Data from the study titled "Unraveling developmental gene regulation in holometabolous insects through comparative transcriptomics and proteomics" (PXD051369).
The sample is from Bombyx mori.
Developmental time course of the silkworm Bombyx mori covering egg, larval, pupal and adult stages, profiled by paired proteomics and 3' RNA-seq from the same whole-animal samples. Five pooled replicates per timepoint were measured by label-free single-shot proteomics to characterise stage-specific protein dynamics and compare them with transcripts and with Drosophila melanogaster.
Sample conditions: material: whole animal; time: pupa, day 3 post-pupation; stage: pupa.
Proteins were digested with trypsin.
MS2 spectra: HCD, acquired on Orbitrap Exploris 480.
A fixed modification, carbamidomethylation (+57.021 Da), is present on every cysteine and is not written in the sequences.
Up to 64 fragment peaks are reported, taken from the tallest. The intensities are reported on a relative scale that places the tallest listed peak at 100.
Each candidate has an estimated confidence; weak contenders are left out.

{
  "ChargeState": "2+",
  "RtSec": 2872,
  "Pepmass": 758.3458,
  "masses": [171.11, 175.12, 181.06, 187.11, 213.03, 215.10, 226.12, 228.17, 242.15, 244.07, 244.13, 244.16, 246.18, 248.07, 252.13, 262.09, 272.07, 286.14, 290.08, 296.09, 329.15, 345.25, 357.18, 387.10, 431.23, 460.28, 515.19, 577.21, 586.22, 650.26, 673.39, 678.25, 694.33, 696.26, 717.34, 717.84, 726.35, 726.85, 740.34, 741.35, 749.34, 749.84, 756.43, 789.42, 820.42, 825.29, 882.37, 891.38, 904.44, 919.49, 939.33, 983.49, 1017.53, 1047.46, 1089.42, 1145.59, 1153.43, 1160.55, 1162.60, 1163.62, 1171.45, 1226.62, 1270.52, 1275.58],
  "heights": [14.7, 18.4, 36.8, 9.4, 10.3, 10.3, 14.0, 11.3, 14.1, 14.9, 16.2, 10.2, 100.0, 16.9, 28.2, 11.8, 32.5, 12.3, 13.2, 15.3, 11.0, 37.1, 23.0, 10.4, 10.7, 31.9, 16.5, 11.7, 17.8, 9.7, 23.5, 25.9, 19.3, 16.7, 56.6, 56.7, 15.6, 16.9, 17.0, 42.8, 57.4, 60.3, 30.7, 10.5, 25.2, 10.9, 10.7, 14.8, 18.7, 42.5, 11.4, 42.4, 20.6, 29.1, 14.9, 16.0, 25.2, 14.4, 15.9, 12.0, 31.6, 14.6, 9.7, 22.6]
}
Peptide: (ac)-SCDKYM(ox)NVDVVK
Confidence: 0.90
Competing matches: none
Modified residues: acetylation on the N-terminus and oxidation on M6 | Mass error: +1.7 ppm | Explained intensity: 54% | Cleavages seen: 7 of 11 | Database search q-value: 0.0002 | Precursor neutral mass: 1514.677 Da | Order not fixed by the main ion series: S1-C2, D3-K4, N7-V8, V11-K12
What each peak is: y2-H2O (228.17) | internal DK (244.13) | y2 (246.18) | a2 (262.09) | b2-H2O (272.07) | b2 (290.08) | internal NVD (329.15) | y3 (345.25) | b3-H2O (387.10) | y4 (460.28) | b4-H2O (515.19) | b9-H2O(2+) (577.21) | b9(2+) (586.22) | y6 (673.39) | b5-H2O (678.25) | b5 (696.26) | p-CH4SO(2+) (726.35) | p-CH4SO(2+) M+1 (726.85) | p-H2O(2+) (749.34) | p-NH3(2+) (749.84) | y7-CH4SO (756.43) | y7 (820.42) | b6-H2O (825.29) | y8-CH4SO (919.49) | b7-H2O (939.33) | y8 (983.49) | b9-H2O (1153.43) | b9 (1171.45) | y10 (1226.62) | b10 (1270.52)